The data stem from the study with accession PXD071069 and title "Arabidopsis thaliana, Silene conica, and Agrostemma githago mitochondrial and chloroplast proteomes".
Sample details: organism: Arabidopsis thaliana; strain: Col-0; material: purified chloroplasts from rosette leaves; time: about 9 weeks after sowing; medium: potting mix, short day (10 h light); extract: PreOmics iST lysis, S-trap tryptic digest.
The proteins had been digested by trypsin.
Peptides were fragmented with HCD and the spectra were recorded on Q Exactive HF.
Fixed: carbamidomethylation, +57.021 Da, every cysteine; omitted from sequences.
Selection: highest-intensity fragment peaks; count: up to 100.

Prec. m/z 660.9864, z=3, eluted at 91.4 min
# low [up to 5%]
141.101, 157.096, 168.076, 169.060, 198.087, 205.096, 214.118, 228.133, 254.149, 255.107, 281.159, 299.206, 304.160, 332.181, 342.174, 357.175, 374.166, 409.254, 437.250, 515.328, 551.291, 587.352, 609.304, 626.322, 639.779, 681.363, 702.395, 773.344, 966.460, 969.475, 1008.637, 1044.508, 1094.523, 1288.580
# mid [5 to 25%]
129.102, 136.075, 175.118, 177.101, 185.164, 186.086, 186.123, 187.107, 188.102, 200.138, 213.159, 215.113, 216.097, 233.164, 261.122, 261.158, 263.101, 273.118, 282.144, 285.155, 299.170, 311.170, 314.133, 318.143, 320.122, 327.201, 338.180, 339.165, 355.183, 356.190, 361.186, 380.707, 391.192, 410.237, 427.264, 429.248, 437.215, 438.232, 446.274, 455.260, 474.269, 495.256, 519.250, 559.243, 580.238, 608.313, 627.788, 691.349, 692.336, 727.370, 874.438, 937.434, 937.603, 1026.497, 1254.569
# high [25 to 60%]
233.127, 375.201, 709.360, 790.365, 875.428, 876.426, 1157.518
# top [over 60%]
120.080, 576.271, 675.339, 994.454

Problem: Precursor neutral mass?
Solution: 1979.937 Da = 3 × (m/z − 1.00728).

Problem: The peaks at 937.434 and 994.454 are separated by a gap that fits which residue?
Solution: Peak-to-peak difference 57.020; matches glycine (G), residue mass 57.021.

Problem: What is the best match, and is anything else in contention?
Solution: QGLGVGGGTPYGFDVGQSER 99%

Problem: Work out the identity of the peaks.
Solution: 120.080 immonium F, 129.102 GV-CO internal, 136.075 immonium Y, 157.096 GV internal, 168.076 b2-H2O, 169.060 b2-NH3, 175.118 y1, 177.101 GF-CO internal, 186.086 b2, 188.102 QS-CO internal, 198.087 QS-H2O internal, 205.096 GF internal, 214.118 GVG internal, 216.097 QS internal, 228.133 GLG internal, 233.127 PY-CO internal, 255.107 GQS-H2O internal, 261.122 PY internal, 263.101 FD internal, 273.118 GQS internal, 281.159 b3-H2O, 282.144 b3-NH3, 285.155 VGQ internal, 299.170 b3, 304.160 y2, 318.143 PYG internal, 320.122 GFD internal, 327.201 GLGV internal, 339.165 b4-NH3, 356.190 b4, 374.166 y3-NH3, 391.192 y3, 427.264 a5, 437.250 b5-H2O, 438.232 b5-NH3, 455.260 b5, 495.256 b6-NH3, 519.250 y4, 551.291 b7-H2O, 559.243 y5-NH3, 576.271 y5, 580.238 PYGFD internal, 608.313 b8-H2O, 626.322 b8, 627.788 y11(2+), 675.339 y6, 709.360 b9-H2O, 727.370 b9, 773.344 y7-NH3, 790.365 y7, 937.434 y8, 969.475 b11-H2O, 994.454 y9, 1026.497 b12-H2O, 1044.508 b12, 1157.518 y10, 1254.569 y11, 1288.580 b14-H2O

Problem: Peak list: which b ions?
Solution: b2, b3, b4, b5, b8, b9 and b12.

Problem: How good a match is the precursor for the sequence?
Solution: With a calculated m/z of 660.9852, the error comes to +1.8 ppm.